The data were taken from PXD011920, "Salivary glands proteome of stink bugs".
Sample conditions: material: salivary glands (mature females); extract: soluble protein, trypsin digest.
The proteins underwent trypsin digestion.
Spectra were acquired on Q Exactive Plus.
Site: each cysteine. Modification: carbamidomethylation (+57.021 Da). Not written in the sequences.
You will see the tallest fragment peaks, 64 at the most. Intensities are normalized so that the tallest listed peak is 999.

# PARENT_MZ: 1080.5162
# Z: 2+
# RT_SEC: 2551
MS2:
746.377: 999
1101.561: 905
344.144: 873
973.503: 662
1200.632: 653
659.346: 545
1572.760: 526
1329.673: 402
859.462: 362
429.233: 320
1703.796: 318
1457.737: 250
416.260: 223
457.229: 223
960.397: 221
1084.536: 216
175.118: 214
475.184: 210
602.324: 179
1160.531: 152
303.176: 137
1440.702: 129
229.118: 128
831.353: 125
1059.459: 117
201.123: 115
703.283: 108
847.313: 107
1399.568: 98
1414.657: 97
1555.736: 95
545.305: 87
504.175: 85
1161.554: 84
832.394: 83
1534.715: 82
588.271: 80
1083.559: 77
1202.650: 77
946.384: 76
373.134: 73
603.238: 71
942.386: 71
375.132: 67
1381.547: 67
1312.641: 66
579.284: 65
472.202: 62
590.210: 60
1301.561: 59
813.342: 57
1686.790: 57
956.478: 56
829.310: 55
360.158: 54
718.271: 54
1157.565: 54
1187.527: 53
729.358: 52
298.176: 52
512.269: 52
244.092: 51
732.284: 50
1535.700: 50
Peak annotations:
y1: 175.12
y2: 303.18
y3: 416.26
y4: 545.31
y5: 602.32
y6: 659.35
y7: 746.38
y8: 859.46
y9: 973.50
y10: 1101.56
y11: 1200.63
y12: 1329.67
y13: 1457.74
y14: 1572.76
y15: 1703.80
b2: 229.12
b3: 344.14
b4: 457.23
b5: 588.27
b7: 831.35
b8: 960.40
b9: 1059.46
b10: 1187.53
b11: 1301.56
b12: 1414.66
y9-NH3: 956.48
y10-H2O: 1083.56
y10-NH3: 1084.54
y12-NH3: 1312.64
y13-NH3: 1440.70
y14-NH3: 1555.74
b7-H2O: 813.34
b8-H2O: 942.39
a2: 201.12
a4: 429.23
internal-DQ: 244.09
internal-DIM: 360.16
internal-DQE: 373.13
internal-MDQ: 375.13
internal-DQEV: 472.20
internal-DDIM: 475.18
internal-MDQE: 504.18
Peptide candidates:
1) IDDIMDQEVQNLSGGELQR, secure, 99%
Mods: none
Formula: C88H146N26O35S
Calculated monoisotopic mass: 2159.0165 Da
Precursor error: +0.6 ppm